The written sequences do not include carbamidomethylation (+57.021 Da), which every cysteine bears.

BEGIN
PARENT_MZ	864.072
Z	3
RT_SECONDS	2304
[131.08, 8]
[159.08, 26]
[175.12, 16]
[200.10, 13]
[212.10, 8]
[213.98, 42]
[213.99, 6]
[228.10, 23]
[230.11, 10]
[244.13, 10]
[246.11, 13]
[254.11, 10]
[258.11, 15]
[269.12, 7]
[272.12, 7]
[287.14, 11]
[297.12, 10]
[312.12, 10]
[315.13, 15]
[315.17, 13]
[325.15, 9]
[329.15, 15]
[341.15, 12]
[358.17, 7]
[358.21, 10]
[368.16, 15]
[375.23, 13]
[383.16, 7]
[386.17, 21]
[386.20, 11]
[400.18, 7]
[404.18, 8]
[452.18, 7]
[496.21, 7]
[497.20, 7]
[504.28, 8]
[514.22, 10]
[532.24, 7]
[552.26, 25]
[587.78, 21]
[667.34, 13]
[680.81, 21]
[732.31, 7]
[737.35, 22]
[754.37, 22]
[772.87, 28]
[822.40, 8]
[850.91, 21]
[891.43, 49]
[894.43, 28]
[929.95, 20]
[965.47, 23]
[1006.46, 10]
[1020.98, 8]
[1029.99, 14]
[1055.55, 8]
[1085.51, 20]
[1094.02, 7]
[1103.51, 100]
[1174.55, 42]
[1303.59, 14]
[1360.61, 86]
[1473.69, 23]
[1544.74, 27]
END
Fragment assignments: no assignments
Top candidate: unidentified
Observed mass: 2589.194 Da

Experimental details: Experimental condition: material: SDS-PAGE gel band of immunoprecipitate; treatment: immunoprecipitation with monoclonal antibody; extract: antibody pull-down, in-gel digest. The digestion used trypsin. The fragmentation method was HCD.